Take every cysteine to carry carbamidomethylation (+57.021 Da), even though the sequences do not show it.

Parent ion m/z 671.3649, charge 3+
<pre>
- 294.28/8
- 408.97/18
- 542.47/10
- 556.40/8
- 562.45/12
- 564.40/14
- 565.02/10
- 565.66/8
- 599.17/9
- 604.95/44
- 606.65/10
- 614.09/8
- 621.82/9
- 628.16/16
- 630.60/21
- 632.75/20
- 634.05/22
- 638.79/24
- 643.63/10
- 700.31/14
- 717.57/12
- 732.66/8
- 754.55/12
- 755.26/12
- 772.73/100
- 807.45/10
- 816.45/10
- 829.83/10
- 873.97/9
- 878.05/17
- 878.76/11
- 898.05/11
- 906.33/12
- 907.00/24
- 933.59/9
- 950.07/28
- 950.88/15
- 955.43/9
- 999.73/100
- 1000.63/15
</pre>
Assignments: 717.57 = y6+; 816.45 = y7+; 408.97 = y7++; 772.73 = y14++; 829.83 = y15++; 878.05 = y16++; 604.95 = y17+++; 950.07 = y18++; 933.59 = b18++; 700.31 = y6-NH3+; 630.60 = y5+ or y11++
Leading candidate: LSGPNPSVSNKDVSVLRDK
Posterior probability: 0.99
Elemental formula: C85H146N26O30 | Monoisotopic mass: 2011.0698 Da | Precursor mass error: +1.5 ppm | Source protein: Thy-1 membrane glycoprotein (THY1, F6QMY2) | Observed mass: 2011.073 Da

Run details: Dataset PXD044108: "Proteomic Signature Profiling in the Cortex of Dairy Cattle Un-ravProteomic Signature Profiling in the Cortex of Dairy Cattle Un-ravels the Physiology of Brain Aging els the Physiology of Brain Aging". The origin of the sample is Bos taurus. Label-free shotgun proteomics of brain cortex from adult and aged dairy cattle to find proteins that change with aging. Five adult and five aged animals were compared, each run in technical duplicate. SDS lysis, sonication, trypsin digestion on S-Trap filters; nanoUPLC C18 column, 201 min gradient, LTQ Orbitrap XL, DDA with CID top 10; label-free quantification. The sample: material: brain cortex; health: healthy; treatment: adult (7-12 years). The protein sample was treated with trypsin for digestion. Ions fragmented via CID. Fragments were measured at unit resolution, so match them within 0.5 m/z.